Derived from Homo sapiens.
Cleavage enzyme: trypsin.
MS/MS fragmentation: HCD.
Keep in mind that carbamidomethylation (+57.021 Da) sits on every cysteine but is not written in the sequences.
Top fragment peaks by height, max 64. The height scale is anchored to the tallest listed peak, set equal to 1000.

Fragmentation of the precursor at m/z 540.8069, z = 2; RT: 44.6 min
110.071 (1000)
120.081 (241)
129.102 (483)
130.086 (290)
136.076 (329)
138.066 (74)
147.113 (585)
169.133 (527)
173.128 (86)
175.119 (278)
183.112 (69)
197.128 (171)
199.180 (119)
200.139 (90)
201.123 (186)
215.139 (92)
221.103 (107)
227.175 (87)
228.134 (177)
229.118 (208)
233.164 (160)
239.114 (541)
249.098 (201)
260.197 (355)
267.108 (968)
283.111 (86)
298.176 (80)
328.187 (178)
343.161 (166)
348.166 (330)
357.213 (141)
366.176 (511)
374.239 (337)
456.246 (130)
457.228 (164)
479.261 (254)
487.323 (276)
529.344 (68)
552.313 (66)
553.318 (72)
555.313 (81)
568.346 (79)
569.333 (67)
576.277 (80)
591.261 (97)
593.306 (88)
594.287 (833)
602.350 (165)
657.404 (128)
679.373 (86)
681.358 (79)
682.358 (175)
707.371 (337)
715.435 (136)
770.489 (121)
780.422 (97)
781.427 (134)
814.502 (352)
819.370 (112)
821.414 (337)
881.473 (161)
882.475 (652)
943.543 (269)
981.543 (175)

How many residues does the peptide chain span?
It has 9 residues.

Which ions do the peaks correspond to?
* 147.113 = y1 +K
* 260.197 = y2 +L
* 374.239 = y3 +N
* 487.323 = y4 +I
* 602.350 = y5 +N[Deamidated]
* 715.435 = y6 +I
* 814.502 = y7 +V
* 943.543 = y8 +E
* 267.108 = b2 +HE
* 366.176 = b3 +V
* 479.261 = b4 +I
* 594.287 = b5 +N[Deamidated]
* 707.371 = b6 +I
* 821.414 = b7 +N
* 129.102 = y1-H2O
* 130.086 = y1-NH3
* 357.213 = y3-NH3
* 249.098 = b2-H2O
* 348.166 = b3-H2O
* 576.277 = b5-H2O
* 239.114 = a2
* 679.373 = a6
* 200.139 = int IN-CO
* 201.123 = int EV-CO
* 228.134 = int IN
* 229.118 = int EV
* 328.187 = int VIN[Deamidated]
* 343.161 = int N[Deamidated]IN
* 456.246 = int IN[Deamidated]IN
* 457.228 = int EVIN[Deamidated]
* 110.071 = Imm-H

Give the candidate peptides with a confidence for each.
HEVIN[Deamidated]INLK
Estimated confidence: very high
Another precursor seems to contribute: PVTVEYITR, charge 2, m/z 539.30; its peaks: y1 175.119, b2 197.128, b3 298.176, y4 552.313, y5 681.358, y6 780.422, y7 881.473